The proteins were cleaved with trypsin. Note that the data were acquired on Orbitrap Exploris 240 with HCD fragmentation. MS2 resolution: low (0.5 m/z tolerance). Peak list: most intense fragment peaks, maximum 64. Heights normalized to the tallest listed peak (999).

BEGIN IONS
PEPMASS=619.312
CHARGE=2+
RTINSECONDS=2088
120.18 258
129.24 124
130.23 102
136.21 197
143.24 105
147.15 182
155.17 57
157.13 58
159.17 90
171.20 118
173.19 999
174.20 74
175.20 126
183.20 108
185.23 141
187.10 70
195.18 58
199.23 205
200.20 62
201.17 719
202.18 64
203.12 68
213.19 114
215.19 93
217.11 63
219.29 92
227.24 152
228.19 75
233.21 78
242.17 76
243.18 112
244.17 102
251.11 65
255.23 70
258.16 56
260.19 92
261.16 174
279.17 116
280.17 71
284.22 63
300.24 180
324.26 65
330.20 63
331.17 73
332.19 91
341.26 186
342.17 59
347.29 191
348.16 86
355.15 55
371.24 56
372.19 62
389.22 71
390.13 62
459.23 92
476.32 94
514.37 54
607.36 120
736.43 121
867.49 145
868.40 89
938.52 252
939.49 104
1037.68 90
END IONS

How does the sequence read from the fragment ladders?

Charge 2+ and m/z 619.312 put the neutral mass of the precursor at 1236.609 Da.

y series, C-terminal end first, starting from the mass of water plus a proton (19.018):
y1 147.15: +128.13 = K/Q
y2 260.19: +113.04 = L/I
y3 347.29: +87.10 = S
y4 476.32: +129.03 = E
y5 607.36: +131.04 = M
y6 736.43: +129.07 = E
y7 867.49: +131.06 = M
y8 938.52: +71.03 = A
y9 1037.68: +99.16 = V
Interval from the last y ion to the full peptide (MH+): 199.94 = a gap (could be A + E, or C + P, or L/I + S, or T + V, in either order)

b-ion ladder, read starting at the N-terminus, from a single proton (1.007):
b2 201.17: +200.16 = a gap (could be A + E, or C + P, or L/I + S, or T + V, in either order)
b3 300.24: +99.07 = V
b4 371.24: +71.00 = A

So far the sequence reads [gap 200.16]VAMEMESL(K/Q), with masses in place of the unread parts. I and L are not distinguished.

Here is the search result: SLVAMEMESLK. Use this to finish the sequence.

200.16: SL, 200.116 by calculation
The peptide's calculated mass is 1236.609 Da.

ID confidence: firm, 99%
Assigned peaks: [(173.19, "a(2)"), (201.17, "b(2)"), (938.52, "y(8)"), (347.29, "y(3)"), (147.15, "y(1)"), (300.24, "b(3)"), (867.49, "y(7)"), (129.24, "y(1)-H2O"), (736.43, "y(6)"), (607.36, "y(5)"), (243.18, "y(2)-NH3"), (183.20, "b(2)-H2O"), (939.49, "y(8) M+1"), (476.32, "y(4)"), (459.23, "y(4)-NH3"), (260.19, "y(2)"), (1037.68, "y(9)"), (868.40, "y(7) M+1"), (242.17, "y(2)-H2O"), (330.20, "y(3)-NH3"), (371.24, "b(4)")]